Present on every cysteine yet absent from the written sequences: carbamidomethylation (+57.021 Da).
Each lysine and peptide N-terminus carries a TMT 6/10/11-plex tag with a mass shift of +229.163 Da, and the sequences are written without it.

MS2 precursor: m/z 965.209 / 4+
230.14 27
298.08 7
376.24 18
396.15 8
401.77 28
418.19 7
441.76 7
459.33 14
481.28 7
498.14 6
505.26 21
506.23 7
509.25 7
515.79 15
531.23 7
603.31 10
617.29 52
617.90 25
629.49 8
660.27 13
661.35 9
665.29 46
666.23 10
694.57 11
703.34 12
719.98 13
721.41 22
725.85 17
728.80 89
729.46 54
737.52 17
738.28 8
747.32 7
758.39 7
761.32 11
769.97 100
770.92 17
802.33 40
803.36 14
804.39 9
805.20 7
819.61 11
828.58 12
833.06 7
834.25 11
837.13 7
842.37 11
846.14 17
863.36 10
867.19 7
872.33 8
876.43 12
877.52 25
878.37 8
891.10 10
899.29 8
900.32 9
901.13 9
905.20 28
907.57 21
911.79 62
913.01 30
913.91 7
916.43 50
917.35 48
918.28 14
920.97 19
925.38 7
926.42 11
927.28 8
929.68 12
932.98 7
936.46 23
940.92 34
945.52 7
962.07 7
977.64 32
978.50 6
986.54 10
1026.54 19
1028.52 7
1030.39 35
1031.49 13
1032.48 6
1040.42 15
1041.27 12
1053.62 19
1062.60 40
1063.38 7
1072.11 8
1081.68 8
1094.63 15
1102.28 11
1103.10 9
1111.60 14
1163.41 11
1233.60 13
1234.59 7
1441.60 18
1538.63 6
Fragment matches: 376.24 y1, 401.77 y4^2+, 418.19 b2, 459.33 y5^2+, 505.26 y2, 506.23 y2 iso1, 515.79 y6^2+, 531.23 b3, 617.29 b7^2+, 629.49 y8^2+, 660.27 b4, 665.29 y3, 666.23 y3 iso1, 694.57 b9^2+, 721.41 y10^2+, 728.80 b10-H3PO4^2+, 747.32 b5, 769.97 y11^2+, 802.33 y4, 803.36 y4 iso1, 876.43 b6, 877.52 b13-H3PO4^2+, 891.10 b12^2+, 899.29 y5-H2O, 900.32 y5-NH3, 917.35 y5, 918.28 y5 iso1, 926.42 b13^2+, 940.92 p-H3PO4^4+, 977.64 b15-H3PO4^2+, 1026.54 b15^2+, 1028.52 b16-H3PO4^2+, 1030.39 y6, 1031.49 y6 iso1, 1111.60 b17-H3PO4^2+, 1233.60 b7, 1234.59 b7 iso1, 1441.60 y10, 1538.63 y11
Possible identities:
* STLESEKPGS(+79.97)PEAAETS(+79.97)PPSNIIDHCEK | 98%
Modified residues: phosphorylation on S10 and phosphorylation on S17; Chemical formula: C149[13C]12H262N37[15N]3O62P2S; Backbone bonds with an ion: 19 of 27; Organism: Homo sapiens; Stretches of unproven order: S1-T2, P8-G9, S10-E12, A14-E15, T16-S17, P19-S20, N21-I22

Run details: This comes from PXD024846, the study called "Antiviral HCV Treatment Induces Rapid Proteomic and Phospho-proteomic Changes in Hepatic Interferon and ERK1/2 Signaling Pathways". Biological source: Homo sapiens. Recorded for this sample: material: liver biopsy; clinical group: chronic hepatitis C virus infection; treatment: before and after direct-acting antiviral therapy mixed in TMT plex. MS used: Orbitrap Fusion. Fragment m/z values are accurate only to about 0.5.